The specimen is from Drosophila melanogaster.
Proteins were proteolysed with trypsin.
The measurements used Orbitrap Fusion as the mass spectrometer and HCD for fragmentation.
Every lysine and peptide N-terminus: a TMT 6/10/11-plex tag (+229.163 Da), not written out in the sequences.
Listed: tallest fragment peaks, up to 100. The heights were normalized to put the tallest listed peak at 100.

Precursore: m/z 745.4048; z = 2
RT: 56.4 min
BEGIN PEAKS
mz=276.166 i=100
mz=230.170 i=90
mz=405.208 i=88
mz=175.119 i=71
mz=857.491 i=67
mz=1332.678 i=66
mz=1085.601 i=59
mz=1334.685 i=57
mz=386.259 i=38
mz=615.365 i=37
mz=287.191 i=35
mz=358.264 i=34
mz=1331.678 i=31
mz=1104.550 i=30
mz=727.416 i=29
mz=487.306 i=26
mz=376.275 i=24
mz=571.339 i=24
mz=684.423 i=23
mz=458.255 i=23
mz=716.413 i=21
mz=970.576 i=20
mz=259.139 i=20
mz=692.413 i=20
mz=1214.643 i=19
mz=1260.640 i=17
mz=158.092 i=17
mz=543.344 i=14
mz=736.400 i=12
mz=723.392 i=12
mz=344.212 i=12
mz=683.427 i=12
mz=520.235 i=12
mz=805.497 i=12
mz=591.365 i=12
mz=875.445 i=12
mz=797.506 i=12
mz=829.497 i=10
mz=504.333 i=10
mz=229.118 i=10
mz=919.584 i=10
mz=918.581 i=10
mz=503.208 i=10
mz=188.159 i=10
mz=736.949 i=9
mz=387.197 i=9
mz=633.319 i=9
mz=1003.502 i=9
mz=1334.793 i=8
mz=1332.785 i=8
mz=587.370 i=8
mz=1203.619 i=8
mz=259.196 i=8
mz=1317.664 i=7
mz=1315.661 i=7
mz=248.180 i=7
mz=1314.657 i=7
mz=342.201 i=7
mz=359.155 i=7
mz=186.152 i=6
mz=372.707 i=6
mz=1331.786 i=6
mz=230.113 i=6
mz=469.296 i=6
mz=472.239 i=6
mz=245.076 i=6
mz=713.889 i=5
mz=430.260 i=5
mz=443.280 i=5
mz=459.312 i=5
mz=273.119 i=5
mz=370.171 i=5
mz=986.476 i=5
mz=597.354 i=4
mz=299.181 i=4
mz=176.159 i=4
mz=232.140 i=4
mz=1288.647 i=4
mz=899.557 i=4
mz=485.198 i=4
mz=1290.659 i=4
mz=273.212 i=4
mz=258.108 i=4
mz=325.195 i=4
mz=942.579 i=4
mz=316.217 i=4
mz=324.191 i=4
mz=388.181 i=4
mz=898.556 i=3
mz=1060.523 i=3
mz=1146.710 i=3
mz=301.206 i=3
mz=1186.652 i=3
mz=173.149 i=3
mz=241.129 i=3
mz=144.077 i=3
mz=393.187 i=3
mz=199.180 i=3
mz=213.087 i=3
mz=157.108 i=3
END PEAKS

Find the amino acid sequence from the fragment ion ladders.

The 2+ precursor ion, m/z 745.4048, has neutral mass 1488.795 Da.

y ions in order from the C-terminus, measured from water plus a proton (19.018):
y1 175.119: +156.101 = R
y2 276.166: +101.047 = T
y3 405.208: +129.042 = E
y4 520.235: +115.027 = D
y5 633.319: +113.084 = L/I
y7 875.445: +242.126 = a gap that fits E + L/I (order open)
y8 1003.502: +128.057 = Q
y9 1104.550: +101.048 = T
y10 1203.619: +99.069 = V
Subtract the last y ion from the whole peptide (MH+): 286.18 = G with the terminal +229.16

b-ion ladder, read starting at the N-terminus, from a single proton (1.007):
b1 287.191: +286.184 = G with the terminal +229.16
b2 386.259: +99.068 = V
b3 487.306: +101.047 = T
b4 615.365: +128.059 = Q
b6 857.491: +242.126 = a gap that fits E + L/I (order open)
b7 970.576: +113.085 = L/I
b8 1085.601: +115.025 = D
b9 1214.643: +129.042 = E
From the final b ion to the full peptide (MH+, water subtracted): 257.15 = a gap that fits R + T (order open)

Together the steps give GVTQ<242.126>LDETR, with each open stretch written as its mass. Any L could be I.

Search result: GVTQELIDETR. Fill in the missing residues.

242.126: EL, 242.127 by calculation
The whole peptide comes to 1488.799 Da, against 1488.795 measured.

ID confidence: 0.99
Peak annotations: y2 at 276.17, whole tag at 230.17, y3 at 405.21, y1 at 175.12, b6 at 857.49, b8 at 1085.60, b2 at 386.26, b4 at 615.37, b1 at 287.19, a2 at 358.26, y9 at 1104.55, b3 at 487.31, b7 at 970.58, y2-NH3 at 259.14, b9 at 1214.64, y1-NH3 at 158.09, p-H2O²⁺ at 736.40, y4 at 520.24, y7 at 875.45, a6 at 829.50, internal-ID at 229.12, y4-NH3 at 503.21, y3-H2O at 387.20, y5 at 633.32, y8 at 1003.50, a4 at 587.37, y10 at 1203.62, a1 at 259.20, internal-LID at 342.20, internal-TQE at 359.16, internal-TQ at 230.11, b3-H2O at 469.30, internal-TQEL at 472.24, internal-DE at 245.08, a3 at 459.31, y8-NH3 at 986.48, b4-H2O at 597.35, internal-QE at 258.11, a7 at 942.58, y3-NH3 at 388.18, a9 at 1186.65, y1-H2O at 157.11
Another precursor seems to contribute: NNILITSQK/2 at m/z 744.96, with y1 at 376.28, b2 at 458.26, y2 at 504.33, b3 at 571.34, y3 at 591.37, b4 at 684.42, y4 at 692.41, b5 at 797.51, y5 at 805.50, b6 at 898.56, y6 at 918.58